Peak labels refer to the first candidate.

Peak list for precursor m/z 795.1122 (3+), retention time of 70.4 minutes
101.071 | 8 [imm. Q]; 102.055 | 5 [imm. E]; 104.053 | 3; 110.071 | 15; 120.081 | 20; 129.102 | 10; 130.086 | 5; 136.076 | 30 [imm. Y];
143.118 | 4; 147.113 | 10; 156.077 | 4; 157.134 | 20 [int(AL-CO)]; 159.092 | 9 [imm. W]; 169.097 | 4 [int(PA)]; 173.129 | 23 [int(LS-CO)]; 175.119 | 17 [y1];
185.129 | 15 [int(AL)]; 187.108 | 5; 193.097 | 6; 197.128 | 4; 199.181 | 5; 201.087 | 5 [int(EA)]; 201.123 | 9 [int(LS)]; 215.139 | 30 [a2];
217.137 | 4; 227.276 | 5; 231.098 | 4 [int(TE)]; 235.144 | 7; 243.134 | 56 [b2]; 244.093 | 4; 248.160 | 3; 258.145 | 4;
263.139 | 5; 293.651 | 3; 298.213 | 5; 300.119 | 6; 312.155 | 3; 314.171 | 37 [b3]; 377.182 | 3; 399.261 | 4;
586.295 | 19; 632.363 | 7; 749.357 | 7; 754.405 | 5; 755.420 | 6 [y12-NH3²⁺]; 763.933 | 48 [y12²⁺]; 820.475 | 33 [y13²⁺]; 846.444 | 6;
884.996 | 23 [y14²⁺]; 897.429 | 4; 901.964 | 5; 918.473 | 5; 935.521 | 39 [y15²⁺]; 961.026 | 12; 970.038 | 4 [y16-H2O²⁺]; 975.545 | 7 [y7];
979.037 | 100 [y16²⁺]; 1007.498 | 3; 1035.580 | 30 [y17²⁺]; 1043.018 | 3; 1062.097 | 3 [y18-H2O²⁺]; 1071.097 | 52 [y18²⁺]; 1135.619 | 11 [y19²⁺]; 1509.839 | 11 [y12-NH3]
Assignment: IEALSTEIPAQVRPLYQLWR - near certain, 99%
PTMs: none
Theoretical neutral mass: 2382.3060 Da
Mass error: +3.7 ppm
Backbone bonds with an ion: 10 of 19
Neutral mass: 2382.315 Da

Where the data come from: Digest: trypsin. Fragmentation: HCD.